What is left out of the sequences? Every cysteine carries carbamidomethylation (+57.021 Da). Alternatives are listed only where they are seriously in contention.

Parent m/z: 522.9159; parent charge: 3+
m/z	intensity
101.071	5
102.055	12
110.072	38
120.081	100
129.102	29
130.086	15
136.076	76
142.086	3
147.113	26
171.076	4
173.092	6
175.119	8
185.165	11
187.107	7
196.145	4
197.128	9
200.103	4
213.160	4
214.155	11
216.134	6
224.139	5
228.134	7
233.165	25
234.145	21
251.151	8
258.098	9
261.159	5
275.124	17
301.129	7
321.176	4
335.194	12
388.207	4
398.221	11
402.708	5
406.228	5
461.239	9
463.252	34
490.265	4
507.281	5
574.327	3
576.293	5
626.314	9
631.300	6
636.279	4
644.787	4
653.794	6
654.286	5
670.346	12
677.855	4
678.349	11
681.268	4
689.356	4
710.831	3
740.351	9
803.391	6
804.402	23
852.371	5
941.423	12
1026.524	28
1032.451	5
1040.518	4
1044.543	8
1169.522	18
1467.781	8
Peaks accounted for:
* 147.11 = y1 +K
* 234.15 = y2 +S
* 335.19 = y3 +T
* 406.23 = y4 +A
* 463.25 = y5 +G
* 626.31 = y6 +Y
* 740.35 = y7 +N
* 1032.45 = y9 +YE
* 1169.52 = y10 +H
* 653.79 = y11²⁺ +H
* 261.16 = b2 +FL
* 398.22 = b3 +H
* 941.42 = b7
* 129.10 = y1-H2O
* 130.09 = y1-NH3
* 216.13 = y2-H2O
* 852.37 = y8-NH3
* 644.79 = y11-H2O²⁺
* 233.17 = a2
* 173.09 = internal-AT
* 251.15 = internal-LH
* 275.12 = internal-HH
* 301.13 = internal-HY
* 388.21 = internal-LHH
* 102.06 = imm. E
* 110.07 = imm. H
* 120.08 = imm. F
* 136.08 = imm. Y
Matches:
1. FLHHYENYGATSK	99%
Modifications: none
Mass error: -0.3 ppm
Cleavages seen: 10 of 12
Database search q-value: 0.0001
From protein: Protein disulfide-isomerase A5 (pdia5, A8WG75)
Taxon: Danio rerio
Order taken from the database: F1-L2, Y5-E6

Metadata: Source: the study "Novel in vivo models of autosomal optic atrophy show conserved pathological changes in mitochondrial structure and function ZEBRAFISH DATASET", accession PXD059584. The origin of the sample is Danio rerio. Sample details: material: larval heads. The enzyme used for digestion was trypsin. Acquired on Q Exactive. Peaks come from MaxQuant's processed lists, in which most multiply charged fragments are given as 1+.